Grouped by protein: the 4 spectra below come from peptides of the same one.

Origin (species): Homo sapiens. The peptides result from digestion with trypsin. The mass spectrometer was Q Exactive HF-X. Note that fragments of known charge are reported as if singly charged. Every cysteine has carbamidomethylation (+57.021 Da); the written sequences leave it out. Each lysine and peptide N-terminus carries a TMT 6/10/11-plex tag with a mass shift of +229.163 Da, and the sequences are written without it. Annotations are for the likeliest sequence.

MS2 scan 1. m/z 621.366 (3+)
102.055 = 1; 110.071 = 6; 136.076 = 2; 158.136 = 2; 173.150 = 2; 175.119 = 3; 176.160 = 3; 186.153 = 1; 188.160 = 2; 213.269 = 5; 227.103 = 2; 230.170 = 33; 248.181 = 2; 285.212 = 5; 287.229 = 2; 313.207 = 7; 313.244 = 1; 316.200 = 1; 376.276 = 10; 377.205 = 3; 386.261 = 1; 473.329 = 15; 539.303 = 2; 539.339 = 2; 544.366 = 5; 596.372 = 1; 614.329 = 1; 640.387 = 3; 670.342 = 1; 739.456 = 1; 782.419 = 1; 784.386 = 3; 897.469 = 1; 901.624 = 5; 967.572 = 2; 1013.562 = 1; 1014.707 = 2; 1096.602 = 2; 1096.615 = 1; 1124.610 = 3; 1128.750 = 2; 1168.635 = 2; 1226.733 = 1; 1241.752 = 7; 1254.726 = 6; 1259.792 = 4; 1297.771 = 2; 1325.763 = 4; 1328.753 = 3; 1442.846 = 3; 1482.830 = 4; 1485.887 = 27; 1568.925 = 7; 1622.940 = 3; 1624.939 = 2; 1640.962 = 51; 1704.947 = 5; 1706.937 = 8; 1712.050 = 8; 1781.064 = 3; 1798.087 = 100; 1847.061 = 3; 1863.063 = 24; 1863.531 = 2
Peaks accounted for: 376.276 (y1), 473.329 (y2), 544.366 (y3), 901.624 (y4), 1014.707 (y5), 1128.750 (y6), 1259.792 (y7), 1485.887 (y9), 377.205 (b1), 539.303 (b3-CH4SO), 670.342 (b4-CH4SO), 784.386 (b5-CH4SO), 897.469 (b6-CH4SO), 1254.726 (b7-CH4SO), 1325.763 (b8-CH4SO), 102.055 (Imm-E), 230.170 (tag ion)
Candidate: M[+15.9949]PEMNIKAPK, probability 0.99

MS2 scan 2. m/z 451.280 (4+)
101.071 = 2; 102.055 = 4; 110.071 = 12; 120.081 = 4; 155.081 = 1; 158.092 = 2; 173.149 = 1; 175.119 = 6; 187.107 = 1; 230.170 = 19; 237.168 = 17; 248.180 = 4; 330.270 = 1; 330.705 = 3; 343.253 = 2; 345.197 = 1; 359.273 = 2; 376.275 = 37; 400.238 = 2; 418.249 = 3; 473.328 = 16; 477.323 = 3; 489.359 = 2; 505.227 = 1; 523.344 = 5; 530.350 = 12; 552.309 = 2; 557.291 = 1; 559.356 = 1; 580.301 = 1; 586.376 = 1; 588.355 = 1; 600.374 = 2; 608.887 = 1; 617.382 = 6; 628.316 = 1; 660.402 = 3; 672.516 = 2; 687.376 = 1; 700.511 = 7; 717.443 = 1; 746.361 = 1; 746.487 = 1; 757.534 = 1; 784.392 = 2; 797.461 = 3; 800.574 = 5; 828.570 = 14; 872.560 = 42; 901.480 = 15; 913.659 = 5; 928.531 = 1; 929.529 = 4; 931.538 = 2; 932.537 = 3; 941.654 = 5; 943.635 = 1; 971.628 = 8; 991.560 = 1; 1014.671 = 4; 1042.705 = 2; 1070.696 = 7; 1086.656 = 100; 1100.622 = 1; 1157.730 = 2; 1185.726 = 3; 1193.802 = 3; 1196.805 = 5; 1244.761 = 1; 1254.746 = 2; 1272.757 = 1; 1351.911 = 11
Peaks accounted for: 376.275 (y1), 473.328 (y2), 237.168 (y2^2+), 530.350 (y3), 617.382 (y4), 343.253 (b1), 700.511 (b2), 757.534 (b3), 872.560 (b4), 971.628 (b5), 1086.656 (b6), 1185.726 (b7), 1272.757 (b8), 1254.746 (b8-H2O), 672.516 (a2), 943.635 (a5), 1157.730 (a7), 1244.761 (a8), 155.081 (internal GP), 187.107 (internal VS), 230.170 (tag ion)
Candidate: LKGDVDVSGPK, probability 0.99

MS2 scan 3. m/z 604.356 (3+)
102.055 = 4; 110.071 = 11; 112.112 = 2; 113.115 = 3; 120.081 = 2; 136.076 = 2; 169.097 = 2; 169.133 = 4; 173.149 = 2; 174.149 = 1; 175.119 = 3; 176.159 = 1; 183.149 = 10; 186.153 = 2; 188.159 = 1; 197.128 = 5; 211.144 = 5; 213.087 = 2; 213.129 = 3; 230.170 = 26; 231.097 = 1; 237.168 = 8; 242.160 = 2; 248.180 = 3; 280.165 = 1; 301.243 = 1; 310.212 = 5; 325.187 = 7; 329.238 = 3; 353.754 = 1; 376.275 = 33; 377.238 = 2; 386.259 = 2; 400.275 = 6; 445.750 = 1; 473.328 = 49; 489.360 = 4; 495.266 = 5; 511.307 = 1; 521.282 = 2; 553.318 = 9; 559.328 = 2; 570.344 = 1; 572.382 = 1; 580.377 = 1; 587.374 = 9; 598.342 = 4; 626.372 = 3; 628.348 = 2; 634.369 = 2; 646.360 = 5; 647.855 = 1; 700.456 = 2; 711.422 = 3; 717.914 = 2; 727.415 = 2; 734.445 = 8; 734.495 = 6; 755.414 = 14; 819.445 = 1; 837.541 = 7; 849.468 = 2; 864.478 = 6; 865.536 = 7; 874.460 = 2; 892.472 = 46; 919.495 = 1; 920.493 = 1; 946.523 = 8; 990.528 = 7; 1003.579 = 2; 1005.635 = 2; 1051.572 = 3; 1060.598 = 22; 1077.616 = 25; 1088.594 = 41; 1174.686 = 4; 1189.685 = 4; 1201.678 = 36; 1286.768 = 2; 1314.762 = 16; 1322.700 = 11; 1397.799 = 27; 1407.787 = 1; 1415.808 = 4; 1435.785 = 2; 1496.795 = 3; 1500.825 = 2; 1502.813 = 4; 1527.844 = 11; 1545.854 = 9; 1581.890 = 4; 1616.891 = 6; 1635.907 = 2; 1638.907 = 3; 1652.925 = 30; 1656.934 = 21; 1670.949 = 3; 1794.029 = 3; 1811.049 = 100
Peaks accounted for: 376.275 (y1), 489.360 (y2), 734.445 (y4), 849.468 (y5), 946.523 (y6), 717.914 (y8^2+), 377.238 (b1), 734.495 (b2), 865.536 (b3), 1077.616 (b5), 1322.700 (b7), 1435.785 (b8), 1060.598 (b5-NH3), 837.541 (a3), 1407.787 (a8), 1811.049 (precursor), 120.081 (Imm-F), 230.170 (tag ion)
Candidate: FKMPDMNIK, probability 0.99

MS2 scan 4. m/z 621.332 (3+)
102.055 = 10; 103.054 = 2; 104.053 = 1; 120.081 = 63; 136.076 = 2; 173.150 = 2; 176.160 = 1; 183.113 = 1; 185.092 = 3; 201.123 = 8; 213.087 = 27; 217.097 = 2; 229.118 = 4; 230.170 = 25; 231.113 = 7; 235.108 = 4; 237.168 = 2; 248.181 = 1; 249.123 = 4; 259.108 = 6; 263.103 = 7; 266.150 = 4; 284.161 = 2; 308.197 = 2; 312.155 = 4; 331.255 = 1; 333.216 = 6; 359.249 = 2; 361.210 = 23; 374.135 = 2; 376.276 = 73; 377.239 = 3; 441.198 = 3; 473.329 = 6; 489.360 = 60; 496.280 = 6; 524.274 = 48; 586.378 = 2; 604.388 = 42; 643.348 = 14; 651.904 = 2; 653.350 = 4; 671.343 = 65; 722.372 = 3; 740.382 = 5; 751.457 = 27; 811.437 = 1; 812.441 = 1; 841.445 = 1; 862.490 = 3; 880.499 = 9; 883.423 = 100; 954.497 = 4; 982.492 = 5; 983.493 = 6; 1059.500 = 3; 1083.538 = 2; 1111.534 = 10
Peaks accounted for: 376.276 (y1), 489.360 (y2), 604.388 (y3), 751.457 (y4), 880.499 (y5), 361.210 (b1), 524.274 (b2), 671.343 (b3), 883.423 (b5), 982.492 (b6), 1111.534 (b7), 359.249 (y1-NH3), 586.378 (y3-H2O), 862.490 (y5-H2O), 333.216 (a1), 496.280 (a2), 643.348 (a3), 954.497 (a6), 1083.538 (a7), 185.092 (internal PD-CO), 201.123 (internal VE-CO), 213.087 (internal PD), 229.118 (internal VE), 235.108 (internal FD-CO), 263.103 (internal FD), 312.155 (internal PDV), 441.198 (internal PDVE), 102.055 (Imm-E), 104.053 (Imm-M), 120.081 (Imm-F), 136.076 (Imm-Y), 230.170 (tag ion)
Candidate: MYFPDVEFDIK, probability 0.99

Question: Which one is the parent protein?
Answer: Neuroblast differentiation-associated protein AHNAK (AHNAK, Q09666).